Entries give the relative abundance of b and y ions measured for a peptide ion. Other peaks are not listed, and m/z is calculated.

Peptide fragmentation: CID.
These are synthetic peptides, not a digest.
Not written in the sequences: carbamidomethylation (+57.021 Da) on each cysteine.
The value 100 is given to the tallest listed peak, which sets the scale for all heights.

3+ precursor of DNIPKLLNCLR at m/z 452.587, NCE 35
144.605, 1 y(2)^2
175.119, 3 y(1)
230.077, 25 b(2)
281.642, 3 y(4)^2
288.203, 2 y(2)
338.184, 2 y(5)^2
341.200, 1 b(6)^2
343.161, 14 b(3)
397.742, 2 b(7)^2
440.214, 2 b(4)
448.234, 1 y(3)
454.764, 1 b(8)^2
458.773, 2 y(7)^2
507.300, 100 y(8)^2
534.779, 1 b(9)^2
562.277, 10 y(4)
563.842, 26 y(9)^2
568.309, 1 b(5)
591.321, 1 b(10)^2
675.361, 1 y(5)
681.393, 1 b(6)
788.445, 1 y(6)
794.477, 1 b(7)
916.540, 1 y(7)

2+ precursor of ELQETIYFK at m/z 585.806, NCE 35
243.134, 8 b(2)
294.181, 28 y(2)
336.192, 1 y(5)^2
371.193, 5 b(3)
400.713, 1 y(6)^2
457.245, 100 y(3)
464.742, 51 y(7)^2
500.235, 4 b(4)
521.284, 4 y(8)^2
570.329, 55 y(4)
601.283, 3 b(5)
671.376, 72 y(5)
714.367, 4 b(6)
800.419, 72 y(6)
877.430, 3 b(7)
928.477, 33 y(7)
1024.499, 4 b(8)
1041.562, 1 y(8)

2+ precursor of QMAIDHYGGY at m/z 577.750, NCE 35
182.081, 9 y(1)
239.103, 9 y(2)
260.106, 6 b(2)
296.124, 4 y(3)
298.627, 1 y(5)^2
331.143, 5 b(3)
412.682, 9 y(7)^2
430.192, 1 b(7)^2
444.228, 3 b(4)
448.201, 15 y(8)^2
459.187, 12 y(4)
487.213, 8 b(9)^2
559.254, 9 b(5)
596.246, 11 y(5)
696.313, 3 b(6)
711.273, 100 y(6)
824.357, 17 y(7)
859.377, 2 b(7)
895.394, 24 y(8)
916.398, 2 b(8)
973.420, 3 b(9)
1026.435, 1 y(9)

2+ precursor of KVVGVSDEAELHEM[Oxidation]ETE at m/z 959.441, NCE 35
327.239, 6 b(3)
378.151, 4 y(3)
384.261, 4 b(4)
443.237, 5 b(9)^2
483.329, 24 b(5)
517.211, 4 y(8)^2
525.186, 7 y(4)
564.301, 2 b(11)^2
570.361, 9 b(6)
617.251, 1 y(10)^2
632.830, 1 b(12)^2
654.229, 10 y(5)
685.388, 29 b(7)
697.352, 21 b(13)^2
718.280, 6 y(12)^2
767.814, 6 y(13)^2
770.869, 29 b(14)^2
791.288, 52 y(6)
796.325, 6 y(14)^2
814.430, 20 b(8)
835.391, 79 b(15)^2
845.859, 17 y(15)^2
885.468, 100 b(9)
885.914, 100 b(16)^2
895.393, 31 y(16)^2
904.372, 35 y(7)

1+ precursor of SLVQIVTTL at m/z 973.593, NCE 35
300.192, 1 b(3)
334.197, 1 y(3)
428.250, 3 b(4)
433.266, 1 y(4)
541.334, 23 b(5)
546.350, 3 y(5)
640.403, 53 b(6)
674.408, 5 y(6)
741.451, 39 b(7)
773.477, 3 y(7)
842.498, 100 b(8)
886.561, 1 y(8)

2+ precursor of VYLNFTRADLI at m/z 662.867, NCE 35
245.186, 9 y(2)
263.139, 15 b(2)
294.179, 1 y(5)^2
360.213, 1 y(3)
376.223, 6 b(3)
418.237, 1 y(7)^2
431.250, 3 y(4)
447.745, 2 b(7)^2
475.259, 1 y(8)^2
483.264, 1 b(8)^2
490.266, 4 b(4)
531.801, 14 y(9)^2
540.777, 52 b(9)^2
587.351, 8 y(5)
597.319, 100 b(10)^2
613.332, 4 y(10)^2
637.334, 8 b(5)
688.399, 16 y(6)
738.382, 2 b(6)
835.467, 10 y(7)
894.483, 14 b(7)
949.510, 19 y(8)
965.520, 7 b(8)
1062.594, 20 y(9)
1080.547, 34 b(9)
1193.631, 9 b(10)
1225.658, 1 y(10)

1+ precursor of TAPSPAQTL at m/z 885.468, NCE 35
270.145, 1 b(3)
357.177, 1 b(4)
361.208, 1 y(3)
432.245, 1 y(4)
454.230, 1 b(5)
525.267, 1 b(6)
529.298, 33 y(5)
616.330, 1 y(6)
653.325, 6 b(7)
713.383, 100 y(7)
754.373, 6 b(8)
784.420, 1 y(8)

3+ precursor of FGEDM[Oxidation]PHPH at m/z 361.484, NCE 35
156.077, 9 y(1)
195.598, 2 y(3)^2
205.097, 71 b(2)
244.124, 14 y(4)^2
253.130, 57 y(2)
317.642, 74 y(5)^2
334.140, 23 b(3)
375.155, 64 y(6)^2
390.188, 11 y(3)
415.661, 13 b(7)^2
439.677, 68 y(7)^2
449.167, 71 b(4)
464.187, 2 b(8)^2
487.241, 100 y(4)
596.202, 2 b(5)
634.277, 14 y(5)
693.255, 1 b(6)
749.304, 26 y(6)
830.314, 2 b(7)

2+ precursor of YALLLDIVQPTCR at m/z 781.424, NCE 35
235.108, 1 b(2)
335.150, 1 y(2)
348.192, 5 b(3)
436.197, 1 y(3)
437.234, 1 y(7)^2
461.276, 8 b(4)
533.250, 100 y(4)
551.290, 1 y(9)^2
574.360, 9 b(5)
607.832, 1 y(10)^2
661.309, 58 y(5)
664.374, 4 y(11)^2
689.387, 15 b(6)
760.377, 34 y(6)
802.471, 17 b(7)
873.461, 12 y(7)
901.539, 39 b(8)
988.488, 25 y(8)
1029.598, 50 b(9)
1101.572, 14 y(9)
1126.651, 1 b(10)
1214.656, 3 y(10)
1227.698, 1 b(11)
1327.740, 1 y(11)
1387.729, 1 b(12)
1398.777, 1 y(12)

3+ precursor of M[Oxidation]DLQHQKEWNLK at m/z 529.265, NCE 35
187.624, 2 y(3)^2
260.197, 3 y(2)
263.070, 16 b(2)
280.663, 1 y(4)^2
321.139, 1 b(5)^2
374.240, 4 y(3)
376.154, 16 b(3)
385.169, 6 b(6)^2
409.232, 10 y(6)^2
449.216, 7 b(7)^2
473.261, 16 y(7)^2
504.212, 9 b(4)
513.737, 7 b(8)^2
541.791, 36 y(8)^2
560.319, 20 y(4)
605.820, 20 y(9)^2
606.777, 15 b(9)^2
641.271, 12 b(5)
662.362, 100 y(10)^2
663.798, 17 b(10)^2
689.362, 33 y(5)
719.875, 64 y(11)^2
720.340, 64 b(11)^2
769.330, 5 b(6)
817.457, 8 y(6)
897.425, 2 b(7)
945.515, 1 y(7)
1026.467, 1 b(8)
1082.574, 1 y(8)
1212.547, 1 b(9)

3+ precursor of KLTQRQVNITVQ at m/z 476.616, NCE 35
147.076, 11 y(1)
172.121, 1 b(3)^2
236.150, 1 b(4)^2
242.186, 1 b(2)
246.145, 3 y(2)
314.200, 1 b(5)^2
343.234, 1 b(3)
347.193, 1 y(3)
378.230, 1 b(6)^2
427.764, 2 b(7)^2
460.277, 1 y(4)
471.293, 1 b(4)
484.785, 1 b(8)^2
541.327, 4 b(9)^2
543.307, 1 y(9)^2
574.320, 1 y(5)
591.851, 14 b(10)^2
593.831, 1 y(10)^2
627.394, 2 b(5)
641.385, 100 b(11)^2
650.373, 2 y(11)^2
673.388, 1 y(6)
801.446, 1 y(7)
854.521, 1 b(7)
968.564, 1 b(8)
1081.648, 1 b(9)
1182.695, 1 b(10)

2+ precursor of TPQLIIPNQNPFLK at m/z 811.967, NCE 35
260.197, 1 y(2)
327.166, 2 b(3)
407.265, 1 y(3)
430.735, 1 y(7)^2
440.250, 11 b(4)
479.261, 2 y(8)^2
504.318, 5 y(4)
553.334, 24 b(5)
592.345, 1 y(10)^2
618.361, 2 y(5)
666.419, 33 b(6)
712.917, 4 y(12)^2
746.420, 1 y(6)
761.443, 4 y(13)^2
763.471, 1 b(7)
860.462, 2 y(7)
877.514, 1 b(8)
957.515, 100 y(8)
1005.573, 1 b(9)
1070.599, 47 y(9)
1119.616, 4 b(10)
1183.683, 17 y(10)
1216.668, 1 b(11)
1296.767, 5 y(11)
1363.737, 1 b(12)
1424.826, 1 y(12)
1476.821, 2 b(13)
1521.879, 1 y(13)

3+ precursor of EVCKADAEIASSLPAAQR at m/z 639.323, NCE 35
223.130, 1 y(4)^2
229.118, 1 b(2)
259.126, 1 b(4)^2
271.656, 4 y(5)^2
294.644, 1 b(5)^2
303.178, 2 y(2)
328.198, 1 y(6)^2
352.158, 1 b(6)^2
374.215, 3 y(3)
387.676, 1 b(7)^2
389.149, 1 b(3)
415.230, 1 y(8)^2
445.252, 2 y(4)
452.197, 2 b(8)^2
507.291, 1 y(10)^2
508.740, 9 b(9)^2
517.244, 1 b(4)
542.305, 100 y(5)
544.258, 17 b(10)^2
587.774, 13 b(11)^2
631.290, 6 b(12)^2
655.389, 10 y(6)
664.844, 3 y(13)^2
687.832, 25 b(13)^2
700.362, 1 y(14)^2
703.308, 1 b(6)
736.359, 2 b(14)^2
742.421, 7 y(7)
764.410, 1 y(15)^2
771.877, 2 b(15)^2
774.345, 2 b(7)
807.396, 2 b(16)^2
829.453, 10 y(8)
844.425, 15 y(16)^2
871.425, 2 b(17)^2
900.490, 2 y(9)
903.388, 2 b(8)
1013.574, 1 y(10)
1016.472, 2 b(9)
1087.509, 2 b(10)
1142.616, 1 y(11)
1174.541, 1 b(11)
1261.573, 1 b(12)
1374.657, 1 b(13)